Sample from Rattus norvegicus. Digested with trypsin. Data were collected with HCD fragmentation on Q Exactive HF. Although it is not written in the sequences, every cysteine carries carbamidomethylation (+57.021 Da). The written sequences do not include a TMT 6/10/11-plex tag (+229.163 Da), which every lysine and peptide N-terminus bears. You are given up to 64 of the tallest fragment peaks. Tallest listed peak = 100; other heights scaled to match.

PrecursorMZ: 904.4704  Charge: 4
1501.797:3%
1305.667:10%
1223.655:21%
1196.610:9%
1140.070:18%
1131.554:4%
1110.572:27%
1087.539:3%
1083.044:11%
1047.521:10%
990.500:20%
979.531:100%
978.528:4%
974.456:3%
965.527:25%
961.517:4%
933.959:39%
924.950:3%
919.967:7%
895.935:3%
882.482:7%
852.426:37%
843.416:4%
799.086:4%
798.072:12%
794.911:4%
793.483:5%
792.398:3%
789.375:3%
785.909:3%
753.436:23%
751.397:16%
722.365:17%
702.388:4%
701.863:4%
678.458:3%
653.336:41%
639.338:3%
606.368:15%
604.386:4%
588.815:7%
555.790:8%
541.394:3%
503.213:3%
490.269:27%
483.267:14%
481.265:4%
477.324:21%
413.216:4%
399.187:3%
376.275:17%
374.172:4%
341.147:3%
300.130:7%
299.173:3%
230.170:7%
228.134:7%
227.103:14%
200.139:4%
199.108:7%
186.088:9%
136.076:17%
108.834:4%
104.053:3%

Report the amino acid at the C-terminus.
Residue: lysine (K).

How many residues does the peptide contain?
Its length is 28 residues.

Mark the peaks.
104.053 [imm. M], 136.076 [imm. Y], 186.088 [int(NA)], 199.108 [int(EP-CO)], 200.139 [int(IN-CO)], 227.103 [int(EP)], 228.134 [int(IN)], 230.170 [cleaved tag], 299.173 [int(INA)], 300.130 [int(NAN)], 341.147 [int(PNE)], 374.172 [int(PEF)], 376.275 [y1], 399.187 [int(PVSD)], 413.216 [int(INAN)], 477.324 [y2], 481.265 [y6-H2O++], 483.267 [b7++], 490.269 [y6++], 503.213 [int(PEFE)], 541.394 [b3], 555.790 [y7++], 588.815 [b9++], 606.368 [y3], 653.336 [b10++], 701.863 [b11++], 751.397 [b12++], 753.436 [y4], 785.909 [b13-H2O++], 793.483 [b5], 794.911 [b13++], 843.416 [b14-H2O++], 852.426 [b14++], 882.482 [y5], 924.950 [b15-H2O++], 933.959 [b15++], 961.517 [y6-H2O], 965.527 [b7], 979.531 [y6], 990.500 [b16++], 1047.521 [b17++], 1083.044 [b18++], 1110.572 [y7], 1131.554 [b19-NH3++], 1140.070 [b19++], 1196.610 [b20++], 1223.655 [y8], 1305.667 [b10], 1501.797 [b12]

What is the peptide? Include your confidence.
VVLHDGDPNEPVSDYINANIIMPEFETK
ID confidence: confident
Other candidates: n/a